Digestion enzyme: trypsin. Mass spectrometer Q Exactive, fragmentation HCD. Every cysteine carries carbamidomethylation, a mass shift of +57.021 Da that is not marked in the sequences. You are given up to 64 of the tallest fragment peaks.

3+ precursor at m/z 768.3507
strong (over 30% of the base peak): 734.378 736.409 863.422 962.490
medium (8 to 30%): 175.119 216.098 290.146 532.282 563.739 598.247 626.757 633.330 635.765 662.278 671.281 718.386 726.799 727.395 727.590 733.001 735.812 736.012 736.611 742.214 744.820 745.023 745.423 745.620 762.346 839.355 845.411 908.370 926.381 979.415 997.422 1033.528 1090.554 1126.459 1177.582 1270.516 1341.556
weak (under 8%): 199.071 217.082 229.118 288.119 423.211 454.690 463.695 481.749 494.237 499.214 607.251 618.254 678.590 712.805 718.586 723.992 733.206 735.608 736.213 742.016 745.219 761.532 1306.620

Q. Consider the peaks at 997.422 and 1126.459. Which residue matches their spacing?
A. The gap amounts to 129.037; the matching residue is glutamate (E) at residue mass 129.043.

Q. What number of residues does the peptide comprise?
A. Residue count: 21.

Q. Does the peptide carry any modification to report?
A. Yes, specifically a diglycine remnant of ubiquitin on K19.

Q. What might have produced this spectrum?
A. GIGHEESESAESGAVETTK(gg)DR 0.99

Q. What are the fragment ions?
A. 863.42 is y6; 734.38 is y5; 962.49 is y7; 1177.58 is y10; 633.33 is y4; 1090.55 is y9; 997.42 is b10; 626.76 is b13-H2O^2; 1341.56 is b14; 1033.53 is y8; 671.28 is b14^2; 1126.46 is b11; 532.28 is y3; 845.41 is y6-H2O; 563.74 is b11^2; 926.38 is b9; 979.42 is b10-H2O; 175.12 is y1; 908.37 is b9-H2O; 839.36 is b8; 762.35 is precursor-H2O^3; 1270.52 is b13; 635.77 is b13^2; 290.15 is y2; 598.25 is b12-H2O^2; 662.28 is b14-H2O^2; 216.10 is int(SGA); 229.12 is int(VE); 481.75 is y7^2; 499.21 is b10^2; 199.07 is int(ES-H2O); 454.69 is b9-H2O^2; 423.21 is y6-H2O^2; 1306.62 is y11; 607.25 is b12^2; 288.12 is int(ESA); 463.70 is b9^2; 217.08 is int(ES); 494.24 is b5

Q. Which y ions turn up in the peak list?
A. y1, y2, y3, y4, y5, y6, y7, y8, y9, y10 and y11.

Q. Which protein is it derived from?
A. Interferon-gamma-inducible GTPase 10 (Gm12250, Q0GUM3), residues 90 to 110.